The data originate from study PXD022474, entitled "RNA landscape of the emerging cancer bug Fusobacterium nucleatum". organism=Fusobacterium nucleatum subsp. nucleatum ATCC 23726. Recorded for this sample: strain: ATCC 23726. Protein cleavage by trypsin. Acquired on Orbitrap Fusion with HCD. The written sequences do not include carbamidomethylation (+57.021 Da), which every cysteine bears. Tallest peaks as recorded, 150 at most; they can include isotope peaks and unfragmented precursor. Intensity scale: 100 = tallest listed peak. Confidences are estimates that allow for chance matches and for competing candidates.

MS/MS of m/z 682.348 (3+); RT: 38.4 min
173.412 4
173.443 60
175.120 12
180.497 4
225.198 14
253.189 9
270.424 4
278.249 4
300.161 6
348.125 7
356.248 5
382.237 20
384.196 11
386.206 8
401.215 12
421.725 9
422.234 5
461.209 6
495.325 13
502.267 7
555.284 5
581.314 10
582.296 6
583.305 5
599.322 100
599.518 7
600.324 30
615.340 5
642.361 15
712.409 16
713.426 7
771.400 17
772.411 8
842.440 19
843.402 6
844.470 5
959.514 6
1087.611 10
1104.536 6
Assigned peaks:
175.120 → y1
401.215 → y3
502.267 → y4
599.322 → y5
300.161 → y5²⁺
712.409 → y6
1104.536 → y9
253.189 → b2
382.237 → b3
495.325 → b4
642.361 → b5
771.400 → b6
842.440 → b7
384.196 → y3-NH3
581.314 → y5-H2O
582.296 → y5-NH3
225.198 → a2
348.125 → internal M(ox)EA
461.209 → internal LM(ox)EA
600.324 → y5 isotope
Best match: (+26)-ILELM(ox)EAVDNYIPTPER
Confidence: 90%
Modifications: an acetaldehyde adduct on the N-terminus and oxidation on M5; Share of listed intensity explained: 67%; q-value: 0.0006; Protein's organism: Fusobacterium nucleatum; Neutral mass: 2044.022 Da; Order taken from the database: I1-L2, D9-Y11, P15-E16